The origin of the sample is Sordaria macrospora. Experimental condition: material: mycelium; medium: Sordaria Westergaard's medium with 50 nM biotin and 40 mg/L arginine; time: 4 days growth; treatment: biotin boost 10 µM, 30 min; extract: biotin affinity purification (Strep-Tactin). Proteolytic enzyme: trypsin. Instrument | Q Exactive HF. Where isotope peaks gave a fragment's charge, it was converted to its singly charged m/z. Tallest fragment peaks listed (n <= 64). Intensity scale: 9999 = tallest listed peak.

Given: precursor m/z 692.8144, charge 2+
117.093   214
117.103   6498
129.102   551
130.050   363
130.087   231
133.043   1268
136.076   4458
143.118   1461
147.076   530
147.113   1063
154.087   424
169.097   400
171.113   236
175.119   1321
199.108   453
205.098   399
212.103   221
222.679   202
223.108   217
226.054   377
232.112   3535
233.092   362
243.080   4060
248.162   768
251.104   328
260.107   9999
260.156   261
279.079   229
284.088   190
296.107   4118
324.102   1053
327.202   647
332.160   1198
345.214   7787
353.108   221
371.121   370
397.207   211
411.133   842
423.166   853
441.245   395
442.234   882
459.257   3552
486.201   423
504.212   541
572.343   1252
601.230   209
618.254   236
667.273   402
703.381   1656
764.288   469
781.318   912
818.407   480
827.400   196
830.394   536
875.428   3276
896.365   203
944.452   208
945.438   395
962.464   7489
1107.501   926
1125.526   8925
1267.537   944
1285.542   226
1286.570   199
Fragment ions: 147.11 [y1], 248.16 [y2], 345.21 [y3], 459.26 [y4], 572.34 [y5], 703.38 [y6], 818.41 [y7], 875.43 [y8], 962.46 [y9], 1125.53 [y10], 1285.54 [y11], 260.11 [b2], 423.17 [b3], 129.10 [y1-18], 130.09 [y1-17], 327.20 [y3-18], 441.25 [y4-18], 442.23 [y4-17], 944.45 [y9-18], 945.44 [y9-17], 1107.50 [y10-18], 1267.54 [y11-18], 232.11 [a2], 171.11 [internal PT-28], 199.11 [internal PT], 212.10 [internal NP], 223.11 [internal YS-28], 233.09 [internal YS-18], 251.10 [internal YS], 296.11 [internal C(+57.02)Y-28], 324.10 [internal C(+57.02)Y], 411.13 [internal C(+57.02)YS], 133.04 [Imm-C(cam)], 136.08 [Imm-Y]
Proposed sequence: VC(+57.02)YSGDMLNPTK - very strong
Intensity explained: 75% | Cleavages seen: 11 of 11 | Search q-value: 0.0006 | Taxon: Sordaria macrospora | Order not fixed by the main ion series: none